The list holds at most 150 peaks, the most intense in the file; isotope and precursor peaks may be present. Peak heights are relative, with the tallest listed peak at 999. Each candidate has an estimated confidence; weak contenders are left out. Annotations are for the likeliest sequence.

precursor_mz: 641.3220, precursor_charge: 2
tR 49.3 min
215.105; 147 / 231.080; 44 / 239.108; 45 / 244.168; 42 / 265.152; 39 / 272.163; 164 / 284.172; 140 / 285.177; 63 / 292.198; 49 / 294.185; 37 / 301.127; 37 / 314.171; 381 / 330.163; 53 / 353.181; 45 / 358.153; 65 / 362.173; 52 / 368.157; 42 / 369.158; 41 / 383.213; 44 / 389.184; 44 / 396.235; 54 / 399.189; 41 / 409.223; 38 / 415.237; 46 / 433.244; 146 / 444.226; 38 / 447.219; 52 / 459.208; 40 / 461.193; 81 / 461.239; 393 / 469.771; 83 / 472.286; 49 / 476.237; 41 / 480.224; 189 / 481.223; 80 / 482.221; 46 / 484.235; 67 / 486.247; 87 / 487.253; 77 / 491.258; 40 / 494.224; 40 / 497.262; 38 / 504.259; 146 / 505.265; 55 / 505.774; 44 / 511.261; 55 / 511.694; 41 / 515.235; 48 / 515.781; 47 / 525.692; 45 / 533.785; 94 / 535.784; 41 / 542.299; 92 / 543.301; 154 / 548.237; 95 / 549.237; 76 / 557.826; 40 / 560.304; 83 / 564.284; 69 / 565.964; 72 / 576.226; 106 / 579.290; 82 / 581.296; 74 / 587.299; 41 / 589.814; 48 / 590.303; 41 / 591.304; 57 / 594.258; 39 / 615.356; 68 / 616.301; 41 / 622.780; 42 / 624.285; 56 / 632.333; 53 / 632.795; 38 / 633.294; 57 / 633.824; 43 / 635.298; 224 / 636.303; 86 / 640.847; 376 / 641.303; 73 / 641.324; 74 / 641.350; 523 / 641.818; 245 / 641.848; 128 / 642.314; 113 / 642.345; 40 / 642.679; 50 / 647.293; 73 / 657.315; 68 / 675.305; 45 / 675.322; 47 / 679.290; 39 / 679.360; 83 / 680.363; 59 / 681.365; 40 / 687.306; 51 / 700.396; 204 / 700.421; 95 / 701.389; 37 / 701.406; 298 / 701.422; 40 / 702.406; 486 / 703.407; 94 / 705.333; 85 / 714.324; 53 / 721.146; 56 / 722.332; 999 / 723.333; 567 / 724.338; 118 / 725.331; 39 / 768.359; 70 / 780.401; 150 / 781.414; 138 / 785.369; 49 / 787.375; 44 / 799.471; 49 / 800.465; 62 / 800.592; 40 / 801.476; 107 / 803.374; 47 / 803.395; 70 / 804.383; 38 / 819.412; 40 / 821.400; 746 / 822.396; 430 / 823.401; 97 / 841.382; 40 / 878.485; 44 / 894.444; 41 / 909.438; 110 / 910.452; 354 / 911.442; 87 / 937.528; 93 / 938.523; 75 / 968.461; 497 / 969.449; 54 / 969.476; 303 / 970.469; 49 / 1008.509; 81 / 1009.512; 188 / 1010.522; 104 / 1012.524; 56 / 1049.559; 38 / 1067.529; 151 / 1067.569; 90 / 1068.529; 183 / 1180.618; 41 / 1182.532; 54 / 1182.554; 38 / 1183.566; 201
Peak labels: 284.17 -> y2 +HK, 504.26 -> y4 +GY, 635.30 -> y5 +M, 722.33 -> y6 +S, 821.40 -> y7 +V, 968.46 -> y8 +F, 1067.53 -> y9 +V, 1182.55 -> y10 +D, 215.11 -> b2 +VD, 314.17 -> b3 +V, 461.24 -> b4 +F, 560.30 -> b5 +V, 486.25 -> y4-H2O, 803.40 -> y7-H2O, 542.30 -> b5-H2O, 433.24 -> a4, 632.80 -> precursor-NH3++, 641.32 -> precursor++, 358.15 -> internal GYH, 362.17 -> internal DVF, 285.18 -> y2 M+1, 505.27 -> y4 M+1, 633.29 -> precursor-NH3++ M+1, 636.30 -> y5 M+1, 723.33 -> y6 M+1, 724.34 -> y6 M+2, 1068.53 -> y9 M+1
Sequence: VDVFVSMGYHK
Reliability: almost certain, 99%
Elemental formula: C59H88N14O16S
Calculated mass: 1280.6223 Da
Intensity explained: 35%
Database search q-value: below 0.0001
From protein: Hyaluronan and proteoglycan link protein 1 (HAPLN1, P10915)
Precursor neutral mass: 1280.629 Da
Specificity: one end was not made by the enzyme
Order taken from the database: G8-Y9, H10-K11

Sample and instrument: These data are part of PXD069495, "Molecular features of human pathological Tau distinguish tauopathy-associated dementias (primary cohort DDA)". Material from Homo sapiens was analysed. For digestion, trypsin was used. MS/MS acquired on timsTOF Pro.